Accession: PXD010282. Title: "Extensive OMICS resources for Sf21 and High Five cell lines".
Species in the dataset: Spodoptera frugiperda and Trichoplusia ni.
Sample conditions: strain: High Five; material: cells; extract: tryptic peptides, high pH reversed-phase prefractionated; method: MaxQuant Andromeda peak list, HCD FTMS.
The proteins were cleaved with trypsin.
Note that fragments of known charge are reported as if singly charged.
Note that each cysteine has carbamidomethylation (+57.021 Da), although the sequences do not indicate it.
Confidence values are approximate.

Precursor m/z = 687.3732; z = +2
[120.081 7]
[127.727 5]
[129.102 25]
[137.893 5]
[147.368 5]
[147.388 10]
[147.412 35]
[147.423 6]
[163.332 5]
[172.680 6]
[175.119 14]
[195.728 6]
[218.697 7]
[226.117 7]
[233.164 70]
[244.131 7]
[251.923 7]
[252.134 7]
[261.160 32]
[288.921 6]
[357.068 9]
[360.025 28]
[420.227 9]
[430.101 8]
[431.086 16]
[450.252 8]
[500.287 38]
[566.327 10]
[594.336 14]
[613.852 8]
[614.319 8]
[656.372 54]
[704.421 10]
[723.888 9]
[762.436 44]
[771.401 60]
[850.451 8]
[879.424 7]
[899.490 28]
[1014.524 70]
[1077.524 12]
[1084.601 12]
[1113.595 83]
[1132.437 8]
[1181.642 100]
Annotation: 1113.595 -> y10, 1014.524 -> y9, 233.164 -> a2, 771.401 -> y7, 656.372 -> y6, 500.287 -> y4, 261.160 -> b2, 899.490 -> y8, 175.119 -> y1, 450.252 -> y8(2+), 120.081 -> imm(F), 244.131 -> internal DK
Call: FIVDKDGVPVER, probability 99%
PTMs: none
Explained intensity: 51%
Bonds covered: 7 of 11
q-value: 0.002
Measured neutral mass: 1372.732 Da